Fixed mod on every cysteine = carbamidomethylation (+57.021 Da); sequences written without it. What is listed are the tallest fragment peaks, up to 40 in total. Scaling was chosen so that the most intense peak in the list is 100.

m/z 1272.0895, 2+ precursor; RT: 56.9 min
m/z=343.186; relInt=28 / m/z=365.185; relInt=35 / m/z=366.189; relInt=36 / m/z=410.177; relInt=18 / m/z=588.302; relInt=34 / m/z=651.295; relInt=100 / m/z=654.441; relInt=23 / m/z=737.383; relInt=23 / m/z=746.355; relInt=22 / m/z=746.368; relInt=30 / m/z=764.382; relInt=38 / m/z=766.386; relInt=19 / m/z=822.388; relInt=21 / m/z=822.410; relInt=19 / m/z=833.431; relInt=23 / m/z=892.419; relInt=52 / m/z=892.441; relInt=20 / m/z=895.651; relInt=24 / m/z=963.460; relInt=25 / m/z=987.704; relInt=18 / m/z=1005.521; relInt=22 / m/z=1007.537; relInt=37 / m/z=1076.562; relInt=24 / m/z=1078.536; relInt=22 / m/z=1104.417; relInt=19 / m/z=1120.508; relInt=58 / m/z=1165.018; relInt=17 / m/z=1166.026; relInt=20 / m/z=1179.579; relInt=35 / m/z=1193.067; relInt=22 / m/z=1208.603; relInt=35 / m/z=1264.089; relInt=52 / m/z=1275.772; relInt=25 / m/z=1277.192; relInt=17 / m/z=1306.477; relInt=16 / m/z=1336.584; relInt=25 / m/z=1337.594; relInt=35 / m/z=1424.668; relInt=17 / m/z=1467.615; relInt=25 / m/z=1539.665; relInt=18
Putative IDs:
1) LTSGEYIGALAMSEPNSGSDVVSMK (confidence 90%)
Modifications: none
Formula: C107H175N27O40S2
Error: -11.3 ppm
Backbone bonds with an ion: 9 of 24
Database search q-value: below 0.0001
Order not fixed by the main ion series: L1-T2, S3-Y6, G8-A9, S13-S17, G18-V22, S23-K25
Fragment ions:
- 365.185: y3
- 651.295: b6
- 746.368: b7-H2O
- 764.382: b7
- 822.410: y8
- 892.419: y9-NH3
- 892.441: b9
- 1005.521: b10
- 1076.562: b11
- 1165.018: y23^2
- 1336.584: y13
- 1337.594: y13 M+1

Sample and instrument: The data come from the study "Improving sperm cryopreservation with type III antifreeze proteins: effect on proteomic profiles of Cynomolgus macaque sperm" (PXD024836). Washed sperm were sonicated in lysis buffer, and protein was quantified by BCA and digested with trypsin. Peptides were separated on a 25 cm C18 column with a nanoElute UHPLC and analysed label-free on a timsTOF Pro in PASEF mode. Sample conditions: organism: Macaca fascicularis; material: sperm. Proteins were digested with trypsin. The data come from timsTOF Pro.